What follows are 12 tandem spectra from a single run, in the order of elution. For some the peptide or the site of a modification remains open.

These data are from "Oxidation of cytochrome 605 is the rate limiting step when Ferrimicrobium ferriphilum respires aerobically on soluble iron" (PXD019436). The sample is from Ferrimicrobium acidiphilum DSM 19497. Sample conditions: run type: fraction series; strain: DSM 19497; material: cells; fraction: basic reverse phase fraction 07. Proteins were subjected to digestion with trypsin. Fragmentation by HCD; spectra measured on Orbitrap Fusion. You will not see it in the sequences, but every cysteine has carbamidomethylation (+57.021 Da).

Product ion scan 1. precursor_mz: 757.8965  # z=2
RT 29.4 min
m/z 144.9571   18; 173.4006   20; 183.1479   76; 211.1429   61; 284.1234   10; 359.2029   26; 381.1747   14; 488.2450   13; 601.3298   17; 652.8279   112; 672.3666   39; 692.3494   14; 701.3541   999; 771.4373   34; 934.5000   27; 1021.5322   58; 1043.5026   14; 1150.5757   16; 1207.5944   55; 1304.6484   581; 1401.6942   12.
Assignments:
mz,ion
359.2029,y3 +SPR
488.2450,y4 +E
601.3298,y5 +I
672.3666,y6 +A
771.4373,y7 +V
934.5000,y8 +Y
1021.5322,y9 +S
1150.5757,y10 +E
1207.5944,y11 +G
1304.6484,y12 +P
652.8279,y12²⁺
1401.6942,y13 +P
701.3541,y13²⁺
211.1429,b2 +IP
692.3494,y13-H2O²⁺
183.1479,a2
284.1234,internal-PGE
381.1747,internal-PPGE
Call: IPPGESYVAIESPR
Confidence: confident, 99%
Monoisotopic mass: 1513.7777 Da | Stretches of unproven order: S12-R14

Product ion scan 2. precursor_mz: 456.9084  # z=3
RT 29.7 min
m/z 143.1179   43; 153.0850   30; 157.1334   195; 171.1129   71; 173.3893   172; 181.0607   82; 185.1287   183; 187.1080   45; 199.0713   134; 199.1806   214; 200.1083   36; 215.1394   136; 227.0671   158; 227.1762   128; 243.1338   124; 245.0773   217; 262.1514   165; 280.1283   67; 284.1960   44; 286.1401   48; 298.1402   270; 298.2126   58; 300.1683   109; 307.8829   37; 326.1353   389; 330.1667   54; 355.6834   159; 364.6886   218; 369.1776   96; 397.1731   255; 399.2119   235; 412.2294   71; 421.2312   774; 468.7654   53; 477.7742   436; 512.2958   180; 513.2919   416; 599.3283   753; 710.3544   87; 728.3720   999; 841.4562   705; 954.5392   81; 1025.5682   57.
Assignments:
mz,ion
262.1514,y2 +SR
399.2119,y3 +H
200.1083,y3²⁺
512.2958,y4 +L
599.3283,y5 +S
300.1683,y5²⁺
728.3720,y6 +E
364.6886,y6²⁺
841.4562,y7 +L
421.2312,y7²⁺
954.5392,y8 +L
477.7742,y8²⁺
1025.5682,y9 +A
513.2919,y9²⁺
245.0773,b2 +ED
710.3544,y6-H2O
355.6834,y6-H2O²⁺
412.2294,y7-H2O²⁺
468.7654,y8-H2O²⁺
227.0671,b2-H2O
326.1353,b3-H2O
397.1731,b4-H2O
143.1179,internal-VA-CO
157.1334,internal-AL-CO
171.1129,internal-VA
185.1287,internal-AL
199.1806,internal-LL-CO
215.1394,internal-LE-CO
227.1762,internal-LL
243.1338,internal-LE
284.1960,internal-VAL
286.1401,internal-DVA
298.2126,internal-ALL
330.1667,internal-LES
Call: EDVALLESLHSR
Confidence: confident, 99%
Monoisotopic mass: 1367.7045 Da | Stretches of unproven order: E1-D2, S11-R12

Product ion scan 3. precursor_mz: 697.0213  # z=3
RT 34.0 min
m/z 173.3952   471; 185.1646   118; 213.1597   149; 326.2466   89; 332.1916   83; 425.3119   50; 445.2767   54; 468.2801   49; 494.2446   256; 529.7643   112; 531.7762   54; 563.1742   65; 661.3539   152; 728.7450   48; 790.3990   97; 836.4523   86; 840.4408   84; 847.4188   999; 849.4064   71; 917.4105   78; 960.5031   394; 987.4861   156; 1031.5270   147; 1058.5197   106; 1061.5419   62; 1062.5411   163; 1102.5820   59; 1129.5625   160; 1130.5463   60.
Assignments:
mz,ion
332.1916,y4
445.2767,y5 +L
661.3539,y7 +SE
790.3990,y8 +E
847.4188,y9 +G
960.5031,y10 +L
1031.5270,y11 +A
1102.5820,y12 +A
213.1597,b2 +VI
326.2466,b3 +L
425.3119,b4 +V
840.4408,b8
987.4861,b9 +M[Oxidation]
1058.5197,b10 +A
1129.5625,b11 +A
185.1646,a2
Call: VILVNDADM[Oxidation]AALGESELGAGK
Confidence: confident, 99%
Monoisotopic mass: 2088.0409 Da | Stretches of unproven order: V1-I2, N5-D8, S15-E16, G18-K21

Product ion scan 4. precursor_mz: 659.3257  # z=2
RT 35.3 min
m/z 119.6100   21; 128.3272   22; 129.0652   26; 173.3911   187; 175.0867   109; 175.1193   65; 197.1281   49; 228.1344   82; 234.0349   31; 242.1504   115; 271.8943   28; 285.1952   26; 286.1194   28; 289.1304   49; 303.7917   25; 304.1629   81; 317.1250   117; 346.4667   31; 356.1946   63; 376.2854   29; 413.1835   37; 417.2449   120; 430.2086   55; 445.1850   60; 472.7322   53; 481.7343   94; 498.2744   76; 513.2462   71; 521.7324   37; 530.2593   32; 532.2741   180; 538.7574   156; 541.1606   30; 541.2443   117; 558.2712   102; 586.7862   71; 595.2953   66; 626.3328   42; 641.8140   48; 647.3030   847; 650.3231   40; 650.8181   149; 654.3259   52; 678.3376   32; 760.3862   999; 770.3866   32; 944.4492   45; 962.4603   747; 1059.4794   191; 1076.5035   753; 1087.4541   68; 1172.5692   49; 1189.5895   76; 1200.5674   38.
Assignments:
mz,ion
175.1193,y1 +R
417.2449,y3 +EI
1076.5035,y9
538.7574,y9²⁺
1189.5895,y10 +L
595.2953,y10²⁺
129.0652,b2 +GA
242.1504,b3 +L
1059.4794,y9-NH3
1172.5692,y10-NH3
586.7862,y10-NH3²⁺
650.3231,p-H2O²⁺
650.8181,p-NH3²⁺
Call: GALFDGDQPEIR
Confidence: fairly confident, 85%
Other contenders: something unlisted [doubtful, 15%]
Monoisotopic mass: 1316.6361 Da | Stretches of unproven order: G1-A2, F4-P9, E10-I11

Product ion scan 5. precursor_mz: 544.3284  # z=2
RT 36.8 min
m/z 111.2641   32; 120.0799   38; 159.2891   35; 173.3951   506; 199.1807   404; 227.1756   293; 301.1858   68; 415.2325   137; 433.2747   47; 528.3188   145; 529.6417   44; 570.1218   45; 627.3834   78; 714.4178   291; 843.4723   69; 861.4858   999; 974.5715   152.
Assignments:
mz,ion
301.1858,y3 +PGK
415.2325,y5 +GG
528.3188,y6 +L
627.3834,y7 +V
714.4178,y8 +S
861.4858,y9 +F
974.5715,y10 +L
227.1756,b2 +IL
843.4723,y9-H2O
199.1807,a2
120.0799,imm. F
Call: ILFSVLGGPGK
Confidence: confident, 99%
Monoisotopic mass: 1086.6437 Da | Stretches of unproven order: P9-K11

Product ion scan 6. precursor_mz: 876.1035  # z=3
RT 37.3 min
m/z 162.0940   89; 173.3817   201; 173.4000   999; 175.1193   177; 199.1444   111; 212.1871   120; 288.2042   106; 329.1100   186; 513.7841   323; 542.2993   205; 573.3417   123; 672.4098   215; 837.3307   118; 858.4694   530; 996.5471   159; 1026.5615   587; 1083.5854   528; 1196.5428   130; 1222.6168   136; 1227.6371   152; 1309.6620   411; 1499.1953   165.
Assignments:
mz,ion
175.1193,y1 +R
288.2042,y2 +I
573.3417,y5 +VDA
672.4098,y6 +V
858.4694,y8 +GE
1026.5615,y10 +PA
513.7841,y10²⁺
1083.5854,y11 +G
542.2993,y11²⁺
1227.6371,y13 +GS
199.1444,b2 +VV
996.5471,b10
Call: VVVNDLGAEVDGSGSGSGPAGEVVDAIR
Confidence: fairly confident, 90%
Monoisotopic mass: 2625.2882 Da | Stretches of unproven order: V3-V10, D11-S15, G16-S17, P19-A20, G21-E22, V24-A26

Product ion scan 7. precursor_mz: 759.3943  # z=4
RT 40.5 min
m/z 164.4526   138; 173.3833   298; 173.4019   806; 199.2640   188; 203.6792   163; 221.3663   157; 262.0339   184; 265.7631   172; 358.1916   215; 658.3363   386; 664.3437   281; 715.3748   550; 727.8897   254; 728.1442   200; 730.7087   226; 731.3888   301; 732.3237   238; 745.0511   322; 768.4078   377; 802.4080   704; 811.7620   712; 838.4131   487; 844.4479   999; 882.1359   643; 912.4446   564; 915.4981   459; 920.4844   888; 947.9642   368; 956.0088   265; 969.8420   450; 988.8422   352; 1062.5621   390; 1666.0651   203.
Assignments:
mz,ion
715.3748,y6
358.1916,y6²⁺
802.4080,y7 +S
915.4981,y8 +L
1062.5621,y9 +F
664.3437,y11²⁺ +HQ
956.0088,y16²⁺
730.7087,y19³⁺ +HAA
768.4078,y20³⁺ +I
844.4479,y22³⁺ +VE
882.1359,y23³⁺ +L
920.4844,y24³⁺ +D
658.3363,b18³⁺
745.0511,b20³⁺ +FL
Call: AGFDLVEIHAAHGYLLHQFLSPLSNER
Confidence: fairly confident, 90%
Monoisotopic mass: 3033.5461 Da | Stretches of unproven order: A1-F3, V6-E7, H9-A11, H12-L16, H17-Q18, P22-R27

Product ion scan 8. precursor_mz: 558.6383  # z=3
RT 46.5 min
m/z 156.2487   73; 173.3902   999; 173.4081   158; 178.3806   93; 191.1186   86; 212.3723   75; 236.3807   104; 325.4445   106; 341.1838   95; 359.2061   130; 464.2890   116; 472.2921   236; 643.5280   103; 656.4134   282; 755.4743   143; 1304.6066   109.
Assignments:
mz,ion
359.2061,y3 +SPR
472.2921,y4 +L
656.4134,y6 +AL
755.4743,y7 +V
191.1186,a2
Call: AFASEGGLWVALLSPR
Confidence: fairly confident, 90%
Monoisotopic mass: 1672.8937 Da | Stretches of unproven order: A1-W9, A11-L12, S14-R16

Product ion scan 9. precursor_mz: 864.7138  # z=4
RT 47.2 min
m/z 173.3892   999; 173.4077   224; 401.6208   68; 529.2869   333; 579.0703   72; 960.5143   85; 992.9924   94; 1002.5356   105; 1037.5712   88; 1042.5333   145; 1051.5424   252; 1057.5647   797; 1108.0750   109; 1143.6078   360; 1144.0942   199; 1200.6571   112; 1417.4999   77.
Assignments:
mz,ion
960.5143,y9
1057.5647,y10 +P
529.2869,y10²⁺
1051.5424,b20²⁺
1108.0750,b21²⁺ +I
1143.6078,b22²⁺ +A
992.9924,b19-H2O²⁺
1042.5333,b20-H2O²⁺
Call: SHDATVSQVALAWVLAHESVIAIPGASSIEQLR
Confidence: tentative, 60%
Other contenders: something unlisted [tentative, 40%]

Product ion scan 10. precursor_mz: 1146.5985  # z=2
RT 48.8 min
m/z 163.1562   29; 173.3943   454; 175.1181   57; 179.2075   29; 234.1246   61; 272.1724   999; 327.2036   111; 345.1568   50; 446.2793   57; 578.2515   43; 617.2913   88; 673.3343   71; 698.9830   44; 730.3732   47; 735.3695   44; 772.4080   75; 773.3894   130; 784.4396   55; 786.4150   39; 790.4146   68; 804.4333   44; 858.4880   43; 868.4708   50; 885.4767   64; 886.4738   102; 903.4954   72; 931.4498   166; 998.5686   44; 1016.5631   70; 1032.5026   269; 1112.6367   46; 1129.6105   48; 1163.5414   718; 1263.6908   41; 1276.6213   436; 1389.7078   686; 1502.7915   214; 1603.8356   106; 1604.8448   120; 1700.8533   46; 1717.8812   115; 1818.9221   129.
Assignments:
mz,ion
175.1181,y1 +R
272.1724,y2 +P
617.2913,y5 +TED
730.3732,y6 +L
931.4498,y8 +SN
1032.5026,y9 +T
1163.5414,y10 +M
1276.6213,y11 +I
1389.7078,y12 +L
1502.7915,y13 +I
1603.8356,y14 +T
1717.8812,y15 +N
1818.9221,y16 +T
327.2036,b3 +LVN
790.4146,b7
903.4954,b8 +I
1700.8533,y15-NH3
772.4080,b7-H2O
773.3894,b7-NH3
885.4767,b8-H2O
886.4738,b8-NH3
998.5686,b9-H2O
1112.6367,b10-NH3
1604.8448,y14 M+1
Call: LVNFTNTILIMTSNLTEDPR
Confidence: confident, 99%
Monoisotopic mass: 2291.1831 Da | Stretches of unproven order: L1-N3, S13-N14, T16-D18

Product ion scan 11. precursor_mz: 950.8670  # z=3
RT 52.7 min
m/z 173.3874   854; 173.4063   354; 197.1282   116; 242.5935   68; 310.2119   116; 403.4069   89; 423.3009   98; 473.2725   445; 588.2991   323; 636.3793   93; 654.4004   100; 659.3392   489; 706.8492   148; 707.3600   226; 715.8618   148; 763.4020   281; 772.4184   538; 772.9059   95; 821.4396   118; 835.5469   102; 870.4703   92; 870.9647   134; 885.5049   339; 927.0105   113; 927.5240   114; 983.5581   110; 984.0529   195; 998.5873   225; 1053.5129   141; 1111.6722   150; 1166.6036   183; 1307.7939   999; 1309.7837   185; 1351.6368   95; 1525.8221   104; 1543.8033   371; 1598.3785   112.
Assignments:
mz,ion
473.2725,y5
588.2991,y6 +D
659.3392,y7 +A
772.4184,y8 +L
885.5049,y9 +L
998.5873,y10 +L
1111.6722,y11 +I
1307.7939,y13 +PV
654.4004,y13²⁺
1053.5129,b10
1166.6036,b11 +I
715.8618,b13²⁺ +YT
1543.8033,b14 +L
870.4703,b16²⁺ +PV
927.0105,b17²⁺ +I
983.5581,b18²⁺ +L
984.0529,y19-NH3²⁺
763.4020,b14-H2O²⁺
197.1282,internal-PV
310.2119,internal-LPV
870.9647,b16²⁺ M+1
Call: KEPGQDLVEGIYTLPVILLLADPTAGK
Confidence: fairly confident, 90%
Monoisotopic mass: 2849.5790 Da | Stretches of unproven order: K1-G10, Y12-T13, P15-V16, P23-K27

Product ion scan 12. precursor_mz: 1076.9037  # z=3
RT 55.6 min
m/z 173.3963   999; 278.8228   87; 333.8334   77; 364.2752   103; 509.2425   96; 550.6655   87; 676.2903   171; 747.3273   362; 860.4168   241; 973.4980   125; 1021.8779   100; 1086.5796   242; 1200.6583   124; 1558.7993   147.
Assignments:
mz,ion
676.2903,y6
747.3273,y7 +A
860.4168,y8 +L
973.4980,y9 +L
1086.5796,y10 +L
1558.7993,y14
1200.6583,b11
Call: IVFLGSEVNQLTANAICAQLLLLAAEDADR
Confidence: tentative, 60%
Other contenders: something unlisted [tentative, 40%]